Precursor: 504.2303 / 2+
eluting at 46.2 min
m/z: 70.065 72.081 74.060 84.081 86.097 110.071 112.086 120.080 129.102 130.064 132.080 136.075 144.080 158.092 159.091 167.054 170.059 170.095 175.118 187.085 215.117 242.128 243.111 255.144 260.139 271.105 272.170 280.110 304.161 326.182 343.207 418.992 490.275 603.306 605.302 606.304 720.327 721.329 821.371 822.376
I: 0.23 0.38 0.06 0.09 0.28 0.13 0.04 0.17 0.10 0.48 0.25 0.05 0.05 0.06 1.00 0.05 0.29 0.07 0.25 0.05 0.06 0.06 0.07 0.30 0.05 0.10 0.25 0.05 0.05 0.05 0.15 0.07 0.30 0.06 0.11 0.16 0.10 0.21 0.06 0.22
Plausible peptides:
- WTDDFAPR	99%
Chemical formula: C46H62N12O14 | Monoisotopic mass: 1006.4508 Da | Error: -4.8 ppm | Share of listed intensity explained: 49% | Organism: Nitrospira moscoviensis | Order taken from the database: none
Peaks accounted for: imm P at 70.065, imm T at 74.060, imm R-NH3 at 112.086, imm F at 120.080, y_1-NH3 at 158.092, imm W at 159.091, y_1 at 175.118, y_2-NH3 at 255.144, a_2 at 260.139, y_2 at 272.170, y_3-NH3 at 326.182, y_3 at 343.207, y_4 at 490.275, y_5 at 605.302, y_6 at 720.327, y_7 at 821.371

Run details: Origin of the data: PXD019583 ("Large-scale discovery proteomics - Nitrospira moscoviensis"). The biological source of the sample is Nitrospira moscoviensis. Sample conditions: run type: fraction series; strain: M-1; genome: NZ_CP011801.1; material: cells; medium: NOB mineral salts medium with nitrite; setting: membrane bioreactor, steady state; extract: soluble protein fraction, high pH reversed-phase fractionated; fraction: high pH fraction 4. Protein digestion was performed with trypsin. The instrument was Q Exactive.